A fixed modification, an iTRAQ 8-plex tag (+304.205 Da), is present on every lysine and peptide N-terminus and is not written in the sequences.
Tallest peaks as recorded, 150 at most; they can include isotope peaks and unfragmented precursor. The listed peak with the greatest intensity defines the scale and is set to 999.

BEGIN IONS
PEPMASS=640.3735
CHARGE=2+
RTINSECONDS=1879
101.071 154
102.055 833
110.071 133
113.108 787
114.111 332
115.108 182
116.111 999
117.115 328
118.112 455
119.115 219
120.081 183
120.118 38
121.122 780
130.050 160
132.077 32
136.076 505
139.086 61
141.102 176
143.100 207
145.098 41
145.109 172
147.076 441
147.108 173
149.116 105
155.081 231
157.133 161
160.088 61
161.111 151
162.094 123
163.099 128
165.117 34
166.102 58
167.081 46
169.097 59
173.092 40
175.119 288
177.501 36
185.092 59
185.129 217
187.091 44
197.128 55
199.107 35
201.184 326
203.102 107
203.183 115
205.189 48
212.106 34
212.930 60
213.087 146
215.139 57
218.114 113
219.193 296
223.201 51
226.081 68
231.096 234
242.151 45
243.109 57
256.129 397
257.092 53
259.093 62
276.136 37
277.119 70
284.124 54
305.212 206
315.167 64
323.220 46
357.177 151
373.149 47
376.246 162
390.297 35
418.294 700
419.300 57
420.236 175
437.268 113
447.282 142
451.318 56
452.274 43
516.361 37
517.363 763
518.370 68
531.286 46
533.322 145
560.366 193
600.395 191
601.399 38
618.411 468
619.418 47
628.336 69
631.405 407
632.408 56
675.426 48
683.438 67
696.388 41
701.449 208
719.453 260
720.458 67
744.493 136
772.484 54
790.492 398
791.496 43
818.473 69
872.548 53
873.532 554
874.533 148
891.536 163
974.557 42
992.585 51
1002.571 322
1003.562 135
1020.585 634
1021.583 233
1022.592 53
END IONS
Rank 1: LVTTATEIAG - confident
Modified residues: only the fixed ones | Error: -1.0 ppm | Matched intensity: 56% | Bond coverage: 8 of 9 | Observed mass: 1278.732 Da | Stretches of unproven order: A9-G10
Matched peaks:
m/z 147.076: y(2)
m/z 418.294: b(1)
m/z 517.363: b(2)
m/z 618.411: b(3)
m/z 719.453: b(4)
m/z 790.492: b(5)
m/z 891.536: b(6)
m/z 1020.585: b(7)
m/z 242.151: y(3)-H2O
m/z 600.395: b(3)-H2O
m/z 701.449: b(4)-H2O
m/z 772.484: b(5)-H2O
m/z 873.532: b(6)-H2O
m/z 1002.571: b(7)-H2O
m/z 390.297: a(1)
m/z 992.585: a(7)
m/z 102.055: imm(E)
m/z 305.212: cleaved tag
m/z 113.108: tag reporter
m/z 114.111: tag reporter
m/z 115.108: tag reporter
m/z 116.111: tag reporter
m/z 117.115: tag reporter
m/z 118.112: tag reporter
m/z 119.115: tag reporter
m/z 120.118: tag reporter
m/z 121.122: tag reporter
m/z 419.300: b(1) iso1
m/z 518.370: b(2) iso1
m/z 601.399: b(3)-H2O iso1
m/z 619.418: b(3) iso1
m/z 720.458: b(4) iso1
m/z 791.496: b(5) iso1
m/z 874.533: b(6)-H2O iso1
m/z 1021.583: b(7) iso1
m/z 1022.592: b(7) iso2

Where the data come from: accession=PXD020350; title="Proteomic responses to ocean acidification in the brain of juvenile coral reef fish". The sample originates from Acanthochromis polyacanthus. Conditions of this sample: material: whole brain; time: juvenile, 5 weeks old; extract: protein, tryptic peptides, SCX fractionated; mixed channels: control and elevated CO2 (short-term, long-term, inter-generational) for sensitive and tolerant parental phenotypes. Cleavage enzyme: trypsin. MS instrument: Q Exactive HF.